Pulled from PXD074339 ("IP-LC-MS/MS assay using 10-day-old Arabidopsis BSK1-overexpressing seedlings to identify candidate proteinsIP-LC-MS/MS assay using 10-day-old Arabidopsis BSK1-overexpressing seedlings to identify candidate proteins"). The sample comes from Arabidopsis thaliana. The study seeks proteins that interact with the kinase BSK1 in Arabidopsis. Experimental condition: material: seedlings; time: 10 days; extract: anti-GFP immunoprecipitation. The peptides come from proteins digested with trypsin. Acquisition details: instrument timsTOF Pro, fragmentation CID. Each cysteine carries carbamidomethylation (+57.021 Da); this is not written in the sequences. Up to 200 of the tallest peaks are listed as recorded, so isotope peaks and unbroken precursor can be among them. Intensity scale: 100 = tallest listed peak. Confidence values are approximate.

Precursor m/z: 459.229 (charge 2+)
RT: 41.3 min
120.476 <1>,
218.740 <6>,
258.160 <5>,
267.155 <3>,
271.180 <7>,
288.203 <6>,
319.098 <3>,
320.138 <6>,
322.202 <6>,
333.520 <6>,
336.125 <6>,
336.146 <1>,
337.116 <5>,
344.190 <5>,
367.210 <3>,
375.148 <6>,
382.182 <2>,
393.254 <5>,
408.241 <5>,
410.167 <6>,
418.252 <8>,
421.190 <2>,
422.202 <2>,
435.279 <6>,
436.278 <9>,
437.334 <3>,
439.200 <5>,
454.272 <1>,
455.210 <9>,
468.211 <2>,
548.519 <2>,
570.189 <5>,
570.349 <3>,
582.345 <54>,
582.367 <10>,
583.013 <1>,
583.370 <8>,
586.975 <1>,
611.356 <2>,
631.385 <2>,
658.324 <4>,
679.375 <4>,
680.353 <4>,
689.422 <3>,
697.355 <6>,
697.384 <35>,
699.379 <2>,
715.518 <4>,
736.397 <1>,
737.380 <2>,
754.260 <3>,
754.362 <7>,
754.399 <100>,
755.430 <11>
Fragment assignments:
288.203	y2 +LR
435.279	y3 +F
582.345	y4 +F
697.355	y5 +D
754.399	y6 +G
336.125	b3 +YGD
271.180	y2-NH3
418.252	y3-NH3
679.375	y5-H2O
680.353	y5-NH3
736.397	y6-H2O
737.380	y6-NH3
Candidates, best first:
* YGDFFLR [99%]
Modified residues: none
Formula: C45H60N10O11
Calculated mass: 916.4443 Da
Bond coverage: 5 of 6
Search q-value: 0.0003
Observed mass: 916.443 Da
Residues the ladder does not order: L6-R7